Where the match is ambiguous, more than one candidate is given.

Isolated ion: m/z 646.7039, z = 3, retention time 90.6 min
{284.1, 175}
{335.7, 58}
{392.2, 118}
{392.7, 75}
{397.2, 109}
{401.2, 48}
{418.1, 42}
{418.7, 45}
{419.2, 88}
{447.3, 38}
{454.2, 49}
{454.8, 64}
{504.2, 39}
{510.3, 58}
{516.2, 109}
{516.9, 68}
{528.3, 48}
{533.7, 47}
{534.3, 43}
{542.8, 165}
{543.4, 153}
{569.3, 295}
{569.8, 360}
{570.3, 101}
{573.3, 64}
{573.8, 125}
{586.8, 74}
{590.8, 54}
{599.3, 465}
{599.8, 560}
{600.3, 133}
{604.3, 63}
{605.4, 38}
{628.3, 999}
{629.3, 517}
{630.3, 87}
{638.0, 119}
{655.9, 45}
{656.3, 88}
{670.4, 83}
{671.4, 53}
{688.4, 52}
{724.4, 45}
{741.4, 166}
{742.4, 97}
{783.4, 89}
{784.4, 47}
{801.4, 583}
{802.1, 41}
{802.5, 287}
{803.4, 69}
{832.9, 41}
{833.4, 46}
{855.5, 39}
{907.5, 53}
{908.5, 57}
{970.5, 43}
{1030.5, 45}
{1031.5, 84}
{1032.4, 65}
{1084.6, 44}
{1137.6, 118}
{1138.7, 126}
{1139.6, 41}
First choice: (+304.21)-AAGPSLPADLLPIADGR (confidence 99%)
Calculated monoisotopic mass: 1937.0907 Da | Error: -0.4 ppm | Intensity explained: 50% | Protein's organism: Streptomyces formicae | Precursor neutral mass: 1937.090 Da | Residues whose order the peaks leave open: A1-A2, P4-S5, P7-D9, P12-I13, A14-R17
Fragment annotation:
{284.1, 175} [unknown]
{335.7, 58} [unknown]
{392.2, 118} [unknown]
{392.7, 75} [unknown]
{397.2, 109} [unknown]
{401.2, 48} [unknown]
{418.1, 42} [y4]
{418.7, 45} [unknown]
{419.2, 88} [unknown]
{447.3, 38} [b2]
{454.2, 49} [unknown]
{454.8, 64} [unknown]
{504.2, 39} [b3]
{510.3, 58} [unknown]
{516.2, 109} [unknown]
{516.9, 68} [unknown]
{528.3, 48} [unknown]
{533.7, 47} [unknown]
{534.3, 43} [unknown]
{542.8, 165} [b9^2]
{543.4, 153} [unknown]
{569.3, 295} [unknown]
{569.8, 360} [y11^2]
{570.3, 101} [unknown]
{573.3, 64} [unknown]
{573.8, 125} [unknown]
{586.8, 74} [unknown]
{590.8, 54} [unknown]
{599.3, 465} [unknown]
{599.8, 560} [b10^2]
{600.3, 133} [unknown]
{604.3, 63} [unknown]
{605.4, 38} [unknown]
{628.3, 999} [y6]
{629.3, 517} [y6 M+1]
{630.3, 87} [unknown]
{638.0, 119} [unknown]
{655.9, 45} [unknown]
{656.3, 88} [b11^2]
{670.4, 83} [b5-18]
{671.4, 53} [unknown]
{688.4, 52} [b5]
{724.4, 45} [y7-17]
{741.4, 166} [y7]
{742.4, 97} [y7 M+1]
{783.4, 89} [b6-18]
{784.4, 47} [b6-18 M+1]
{801.4, 583} [b6]
{802.1, 41} [unknown]
{802.5, 287} [unknown]
{803.4, 69} [unknown]
{832.9, 41} [unknown]
{833.4, 46} [unknown]
{855.5, 39} [unknown]
{907.5, 53} [unknown]
{908.5, 57} [unknown]
{970.5, 43} [unknown]
{1030.5, 45} [unknown]
{1031.5, 84} [unknown]
{1032.4, 65} [unknown]
{1084.6, 44} [b9]
{1137.6, 118} [y11]
{1138.7, 126} [unknown]
{1139.6, 41} [unknown]

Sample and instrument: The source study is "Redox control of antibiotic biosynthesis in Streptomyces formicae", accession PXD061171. Species of origin: Streptomyces formicae. Protease used: trypsin. MS2 spectra: CID, acquired on Orbitrap Eclipse. Fragment m/z values are accurate only to about 0.5.